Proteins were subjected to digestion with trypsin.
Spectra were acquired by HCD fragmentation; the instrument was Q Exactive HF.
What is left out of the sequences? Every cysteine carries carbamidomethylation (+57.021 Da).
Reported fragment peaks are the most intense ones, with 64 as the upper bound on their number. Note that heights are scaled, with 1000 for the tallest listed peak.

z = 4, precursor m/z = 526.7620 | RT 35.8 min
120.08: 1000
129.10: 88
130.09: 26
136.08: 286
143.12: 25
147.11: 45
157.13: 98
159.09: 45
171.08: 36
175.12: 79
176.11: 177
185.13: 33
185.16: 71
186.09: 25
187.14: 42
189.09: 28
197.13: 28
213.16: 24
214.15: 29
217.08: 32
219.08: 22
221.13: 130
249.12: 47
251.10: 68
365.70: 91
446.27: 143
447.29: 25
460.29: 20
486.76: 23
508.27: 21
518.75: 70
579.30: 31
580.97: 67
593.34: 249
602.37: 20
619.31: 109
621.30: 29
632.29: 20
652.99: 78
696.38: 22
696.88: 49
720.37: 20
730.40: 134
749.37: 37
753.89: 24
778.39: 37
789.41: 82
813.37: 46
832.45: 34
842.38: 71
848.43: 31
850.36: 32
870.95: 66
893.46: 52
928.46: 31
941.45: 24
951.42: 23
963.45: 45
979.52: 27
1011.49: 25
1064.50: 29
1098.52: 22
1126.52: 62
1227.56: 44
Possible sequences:
  FTDYADRTQIYHFGLTR [50%]
  FTDYADRTQLYHFGITR [50%]
Fragment annotation, taking the likeliest candidate: 175.12 (y1), 446.27 (y4), 593.34 (y5), 730.40 (y6), 365.70 (y6(2+)), 893.46 (y7), 696.38 (y11(2+)), 753.89 (y12(2+)), 789.41 (y13(2+)), 870.95 (y14(2+)), 580.97 (y14(3+)), 928.46 (y15(2+)), 619.31 (y15(3+)), 652.99 (y16(3+)), 249.12 (b2), 221.13 (a2), 189.09 (internal TD-28), 217.08 (internal TD), 120.08 (F immonium), 136.08 (Y immonium)